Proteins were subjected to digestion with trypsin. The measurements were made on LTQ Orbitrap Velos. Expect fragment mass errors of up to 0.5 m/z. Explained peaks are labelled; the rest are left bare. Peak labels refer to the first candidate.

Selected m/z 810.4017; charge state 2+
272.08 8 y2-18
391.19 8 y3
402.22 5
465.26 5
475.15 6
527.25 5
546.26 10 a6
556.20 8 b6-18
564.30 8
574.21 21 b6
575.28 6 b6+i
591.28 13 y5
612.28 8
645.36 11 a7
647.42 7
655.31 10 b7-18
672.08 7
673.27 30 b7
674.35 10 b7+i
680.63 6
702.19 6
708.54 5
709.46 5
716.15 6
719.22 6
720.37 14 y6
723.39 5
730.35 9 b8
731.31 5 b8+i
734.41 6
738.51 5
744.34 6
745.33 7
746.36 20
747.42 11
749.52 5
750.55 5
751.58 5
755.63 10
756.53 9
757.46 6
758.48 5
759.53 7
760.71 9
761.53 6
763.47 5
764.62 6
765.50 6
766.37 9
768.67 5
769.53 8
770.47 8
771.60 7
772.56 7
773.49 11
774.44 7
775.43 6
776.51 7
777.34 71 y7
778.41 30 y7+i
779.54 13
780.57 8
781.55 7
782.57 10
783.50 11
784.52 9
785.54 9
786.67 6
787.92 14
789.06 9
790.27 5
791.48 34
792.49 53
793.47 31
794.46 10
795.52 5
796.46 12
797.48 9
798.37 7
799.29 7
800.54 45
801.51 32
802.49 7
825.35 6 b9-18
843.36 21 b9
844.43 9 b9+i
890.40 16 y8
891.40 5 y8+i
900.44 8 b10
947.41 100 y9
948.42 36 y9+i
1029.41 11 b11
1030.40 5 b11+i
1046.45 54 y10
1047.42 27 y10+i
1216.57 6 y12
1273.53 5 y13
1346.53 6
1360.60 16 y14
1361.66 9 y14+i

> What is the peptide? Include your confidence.
#1 VC(+57.02)SGGIVGLGETVTDR 99%

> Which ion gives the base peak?
The signal at m/z 947.41 is annotated y9: the last 9 residues (GLGETVTDR), charge 1+.

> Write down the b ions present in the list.
b6, b7, b8, b9, b10 and b11.